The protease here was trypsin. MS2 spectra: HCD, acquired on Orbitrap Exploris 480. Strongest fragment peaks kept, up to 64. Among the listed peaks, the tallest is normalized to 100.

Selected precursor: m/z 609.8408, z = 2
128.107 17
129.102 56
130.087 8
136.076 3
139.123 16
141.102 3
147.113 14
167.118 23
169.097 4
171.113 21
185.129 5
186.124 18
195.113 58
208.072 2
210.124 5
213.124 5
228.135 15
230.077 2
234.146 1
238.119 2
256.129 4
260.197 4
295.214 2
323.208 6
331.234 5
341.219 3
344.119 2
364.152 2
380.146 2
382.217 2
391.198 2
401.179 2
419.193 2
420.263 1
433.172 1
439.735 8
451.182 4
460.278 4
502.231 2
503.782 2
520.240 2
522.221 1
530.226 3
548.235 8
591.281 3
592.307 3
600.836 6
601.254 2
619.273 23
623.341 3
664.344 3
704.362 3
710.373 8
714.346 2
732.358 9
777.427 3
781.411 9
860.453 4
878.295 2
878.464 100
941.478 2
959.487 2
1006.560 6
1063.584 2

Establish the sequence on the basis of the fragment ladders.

Given a precursor m/z of 609.8408 and a charge of 2+, the neutral mass equals 1217.667 Da.

y series from the C-terminal end, starting value H2O + H+ (19.018):
y1 147.113: +128.095 = K
y2 260.197: +113.084 = L/I
y3 331.234: +71.037 = A
y4 460.278: +129.044 = E
y5 623.341: +163.063 = Y
y6 710.373: +87.032 = S
y7 781.411: +71.038 = A
y8 878.464: +97.053 = P
y9 1006.560: +128.096 = K
y10 1063.584: +57.024 = G
Final y -> MH+: 155.09 = L/I with the terminal +42.01

b ions, from the N-terminus, starting at a proton (1.007):
b ion 213.124: +212.117 = an unread stretch
b ion 341.219: +128.095 = K
b ion 959.487: +618.268 = an unread stretch
Whole peptide (MH+, less water) minus the last b ion: 241.18 = perhaps K + L/I (order unknown)

For the matched peptide, [+42.0106]-LGKPASYEAIK, the calculated mass is 1217.666 Da. The mass differences alone cannot distinguish L from I.

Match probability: 85%
Peak assignments: a1 128.11, y1-H2O 129.10, y1-NH3 130.09, imm. Y 136.08, internal PA-CO 141.10, y1 147.11, internal PA 169.10, a2 185.13, internal GK 186.12, b2-H2O 195.11, b2 213.12, internal PAS-H2O 238.12, internal PAS 256.13, y2 260.20, b3-H2O 323.21, y3 331.23, b3 341.22, internal YEA 364.15, internal SYE 380.15, internal PASY 419.19, b4-H2O 420.26, y8^2 439.74, internal ASYE 451.18, y4 460.28, y9^2 503.78, internal PASYE 548.24, prec-H2O^2 600.84, internal PASYEA 619.27, y5 623.34, y6 710.37, y7 781.41, y8-H2O 860.45, y8 878.46, b9-H2O 941.48, b9 959.49, y9 1006.56, y10 1063.58